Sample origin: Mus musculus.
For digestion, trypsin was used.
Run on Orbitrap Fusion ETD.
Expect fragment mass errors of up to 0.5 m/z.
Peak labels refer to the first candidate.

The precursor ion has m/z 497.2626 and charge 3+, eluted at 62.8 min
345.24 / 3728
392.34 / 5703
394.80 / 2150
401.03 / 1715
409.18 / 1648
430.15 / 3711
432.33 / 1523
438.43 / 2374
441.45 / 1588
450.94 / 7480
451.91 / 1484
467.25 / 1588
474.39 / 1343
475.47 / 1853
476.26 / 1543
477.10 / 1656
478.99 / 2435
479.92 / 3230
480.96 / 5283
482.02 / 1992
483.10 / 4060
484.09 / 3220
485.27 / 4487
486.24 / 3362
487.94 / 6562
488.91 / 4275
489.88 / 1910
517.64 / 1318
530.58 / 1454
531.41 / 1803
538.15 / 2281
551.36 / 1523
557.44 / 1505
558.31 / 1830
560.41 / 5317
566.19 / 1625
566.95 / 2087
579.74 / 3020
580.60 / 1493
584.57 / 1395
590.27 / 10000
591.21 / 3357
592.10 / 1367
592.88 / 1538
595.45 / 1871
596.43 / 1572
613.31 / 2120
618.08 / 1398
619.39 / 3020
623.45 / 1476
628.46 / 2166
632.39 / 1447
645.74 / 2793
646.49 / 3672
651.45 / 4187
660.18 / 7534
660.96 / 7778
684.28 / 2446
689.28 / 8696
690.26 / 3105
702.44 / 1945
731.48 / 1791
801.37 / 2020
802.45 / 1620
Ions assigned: y4+ (430.15), y5+ +C(+57.02) (590.27), y6+ +V (689.28), y7++ +V (394.80), y8++ +S (438.43), y10++ +PF (560.41), y12++ +SL (660.18), b7+ (702.44), b8+ +V (801.37), b9++ +V (450.94), b11++ +C(+57.02)P (579.74), y5+ isotope (591.21), y6+ isotope (690.26)
Candidates:
#1 AVSLPFSVVC(+57.02)PDAK - secure, 99%
Molecular formula: C67H108N16O20S
Error: +0.9 ppm
Matched intensity: 32%
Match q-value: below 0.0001
Protein match: Progranulin (Grn, P28798)
Residues: 198-211